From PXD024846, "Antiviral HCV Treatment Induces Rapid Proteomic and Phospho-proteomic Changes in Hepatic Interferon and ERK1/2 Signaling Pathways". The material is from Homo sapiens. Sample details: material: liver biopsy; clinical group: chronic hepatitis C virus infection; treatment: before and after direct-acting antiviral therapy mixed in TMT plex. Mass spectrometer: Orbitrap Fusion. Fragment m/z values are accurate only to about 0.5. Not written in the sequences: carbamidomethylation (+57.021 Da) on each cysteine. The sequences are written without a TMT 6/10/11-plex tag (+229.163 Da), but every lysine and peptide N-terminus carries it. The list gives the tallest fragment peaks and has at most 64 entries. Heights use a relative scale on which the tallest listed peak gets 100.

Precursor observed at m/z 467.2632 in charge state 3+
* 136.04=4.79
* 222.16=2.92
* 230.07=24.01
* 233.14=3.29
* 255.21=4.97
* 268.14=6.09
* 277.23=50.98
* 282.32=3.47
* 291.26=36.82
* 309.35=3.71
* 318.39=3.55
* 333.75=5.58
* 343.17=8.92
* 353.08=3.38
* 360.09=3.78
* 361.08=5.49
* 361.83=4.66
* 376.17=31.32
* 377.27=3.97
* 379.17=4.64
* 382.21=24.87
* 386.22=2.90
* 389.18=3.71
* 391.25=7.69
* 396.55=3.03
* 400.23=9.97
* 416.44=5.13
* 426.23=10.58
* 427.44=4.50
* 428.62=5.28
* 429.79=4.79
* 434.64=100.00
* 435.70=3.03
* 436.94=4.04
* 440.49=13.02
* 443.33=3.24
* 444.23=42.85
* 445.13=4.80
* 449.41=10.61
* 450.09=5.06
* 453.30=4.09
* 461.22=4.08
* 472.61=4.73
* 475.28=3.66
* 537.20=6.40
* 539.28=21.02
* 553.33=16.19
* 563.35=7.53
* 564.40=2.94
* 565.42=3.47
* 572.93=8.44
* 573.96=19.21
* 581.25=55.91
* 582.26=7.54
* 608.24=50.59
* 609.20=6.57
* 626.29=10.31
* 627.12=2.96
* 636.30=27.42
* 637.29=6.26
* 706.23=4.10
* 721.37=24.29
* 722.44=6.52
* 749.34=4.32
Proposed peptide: LTHLS(ph)YK
P(correct): 99%
Other possibilities: -
Chemical formula: C56[13C]8H105N12[15N]2O18P; Precursor error: -0.0 ppm; Share of listed intensity explained: 58%; Bond coverage: 6 of 6; Species: Homo sapiens; Observed mass: 1398.768 Da; Residues whose order the peaks leave open: none
Assigned peaks: 136.04 -> Imm-Y, 291.26 -> b3++, 343.17 -> b1, 376.17 -> y1, 377.27 -> y1 M+1, 382.21 -> b5-H3PO4++, 426.23 -> b2-H2O, 434.64 -> parent-H3PO4+++, 444.23 -> b2, 445.13 -> b2 M+1, 539.28 -> y2, 553.33 -> a3, 581.25 -> b3, 582.26 -> b3 M+1, 608.24 -> y3-H3PO4, 609.20 -> y3-H3PO4 M+1, 706.23 -> y3, 721.37 -> y4-H3PO4, 722.44 -> y4-H3PO4 M+1